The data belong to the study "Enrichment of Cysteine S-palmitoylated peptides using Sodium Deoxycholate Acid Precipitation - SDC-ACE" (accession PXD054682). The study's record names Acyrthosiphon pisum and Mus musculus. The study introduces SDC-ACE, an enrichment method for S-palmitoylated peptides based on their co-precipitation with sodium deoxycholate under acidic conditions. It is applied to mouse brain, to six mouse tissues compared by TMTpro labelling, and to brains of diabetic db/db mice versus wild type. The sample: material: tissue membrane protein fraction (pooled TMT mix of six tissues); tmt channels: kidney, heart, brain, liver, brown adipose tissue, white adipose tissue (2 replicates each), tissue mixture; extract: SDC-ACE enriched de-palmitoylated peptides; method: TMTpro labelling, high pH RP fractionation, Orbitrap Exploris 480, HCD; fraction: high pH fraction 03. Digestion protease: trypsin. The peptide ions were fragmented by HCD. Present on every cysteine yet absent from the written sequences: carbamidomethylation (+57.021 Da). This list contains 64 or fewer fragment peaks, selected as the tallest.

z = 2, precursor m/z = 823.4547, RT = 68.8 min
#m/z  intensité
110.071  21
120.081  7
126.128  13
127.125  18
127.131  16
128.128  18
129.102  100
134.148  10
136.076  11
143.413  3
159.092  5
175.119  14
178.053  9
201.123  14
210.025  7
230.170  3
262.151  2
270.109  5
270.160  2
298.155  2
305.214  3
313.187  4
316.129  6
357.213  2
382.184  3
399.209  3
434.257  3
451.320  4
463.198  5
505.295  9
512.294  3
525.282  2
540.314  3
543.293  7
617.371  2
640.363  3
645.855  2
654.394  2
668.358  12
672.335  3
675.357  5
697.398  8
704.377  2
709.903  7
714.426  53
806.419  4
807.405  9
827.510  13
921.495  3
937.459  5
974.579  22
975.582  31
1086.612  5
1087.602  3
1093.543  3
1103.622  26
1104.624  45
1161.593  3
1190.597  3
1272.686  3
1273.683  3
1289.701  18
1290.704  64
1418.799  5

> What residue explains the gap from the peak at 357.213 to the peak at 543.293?
Observed difference: 186.080. Matching residue: tryptophan (W). Residue mass: 186.079.

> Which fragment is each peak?
175.119 → y1
617.371 → y5
714.426 → y6
827.510 → y7
974.579 → y8
1103.622 → y9
1289.701 → y10
357.213 → b3
543.293 → b4
672.335 → b5
697.398 → y6-NH3
525.282 → b4-H2O
201.123 → a2
313.187 → int(PSK)
463.198 → int(WEF)
540.314 → int(PSKNL)
120.081 → immonium F
159.092 → immonium W

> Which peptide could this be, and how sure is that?
- DIKWEFIPSKNLR (0.99)